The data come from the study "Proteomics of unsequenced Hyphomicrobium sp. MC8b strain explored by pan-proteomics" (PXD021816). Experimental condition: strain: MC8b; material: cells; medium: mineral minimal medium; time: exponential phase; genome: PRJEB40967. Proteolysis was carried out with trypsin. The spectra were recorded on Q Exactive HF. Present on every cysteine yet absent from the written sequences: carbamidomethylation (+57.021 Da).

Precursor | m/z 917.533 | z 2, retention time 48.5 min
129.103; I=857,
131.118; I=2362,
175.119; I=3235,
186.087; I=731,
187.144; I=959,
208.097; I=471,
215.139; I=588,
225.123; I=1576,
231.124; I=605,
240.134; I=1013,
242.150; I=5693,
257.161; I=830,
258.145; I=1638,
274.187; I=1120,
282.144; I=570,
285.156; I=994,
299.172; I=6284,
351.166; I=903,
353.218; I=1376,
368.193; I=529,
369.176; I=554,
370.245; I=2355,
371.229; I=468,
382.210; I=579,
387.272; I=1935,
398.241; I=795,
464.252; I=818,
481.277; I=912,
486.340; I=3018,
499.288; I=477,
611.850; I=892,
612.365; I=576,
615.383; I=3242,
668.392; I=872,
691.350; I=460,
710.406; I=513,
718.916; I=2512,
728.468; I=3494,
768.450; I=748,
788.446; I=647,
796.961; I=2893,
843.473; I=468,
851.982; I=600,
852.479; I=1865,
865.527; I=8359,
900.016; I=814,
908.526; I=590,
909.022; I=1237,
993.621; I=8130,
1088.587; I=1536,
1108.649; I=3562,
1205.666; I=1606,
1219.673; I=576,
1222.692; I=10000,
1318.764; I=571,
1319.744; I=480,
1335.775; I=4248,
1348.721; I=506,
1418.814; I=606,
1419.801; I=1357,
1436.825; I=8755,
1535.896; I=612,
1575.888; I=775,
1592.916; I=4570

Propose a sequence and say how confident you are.
LQGVTINDKHIEVIVR
Confidence: very strong

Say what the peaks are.
175.119	y(1)
274.187	y(2)
387.272	y(3)
486.340	y(4)
615.383	y(5)
728.468	y(6)
865.527	y(7)
993.621	y(8)
1108.649	y(9)
1222.692	y(10)
611.850	y(10) 2+
1335.775	y(11)
668.392	y(11) 2+
1436.825	y(12)
718.916	y(12) 2+
1535.896	y(13)
768.450	y(13) 2+
1592.916	y(14)
796.961	y(14) 2+
242.150	b(2)
299.172	b(3)
398.241	b(4)
499.288	b(5)
1219.673	b(11)
1348.721	b(12)
257.161	y(2)-NH3
370.245	y(3)-NH3
1205.666	y(10)-NH3
1418.814	y(12)-H2O
1419.801	y(12)-NH3
710.406	y(12)-NH3 2+
1575.888	y(14)-NH3
788.446	y(14)-NH3 2+
851.982	y(15)-H2O 2+
852.479	y(15)-NH3 2+
225.123	b(2)-NH3
282.144	b(3)-NH3
481.277	b(5)-H2O
1088.587	b(10)-H2O
908.526	p-H2O 2+
909.022	p-NH3 2+
186.087	internal QG
187.144	internal TI-CO
215.139	internal TI
240.134	internal GVT-H2O
258.145	internal GVT
285.156	internal QGV
371.229	internal GVTI

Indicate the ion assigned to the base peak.
Ion: y(10). m/z: 1222.692. Corresponds to the last 10 residues (NDKHIEVIVR), charge 1+.

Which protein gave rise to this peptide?
DNA-directed RNA polymerase subunit beta' (rpoC, A0A1I7ND08, Hyphomicrobium facile), residues 1237 to 1252; it is shared, with other genes numbering 1.

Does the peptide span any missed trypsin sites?
Number missed: 1, directly after K9.

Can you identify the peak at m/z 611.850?
m/z: 611.850 | Ion: y(10) 2+ | Description: the last 10 residues (NDKHIEVIVR), charge 2+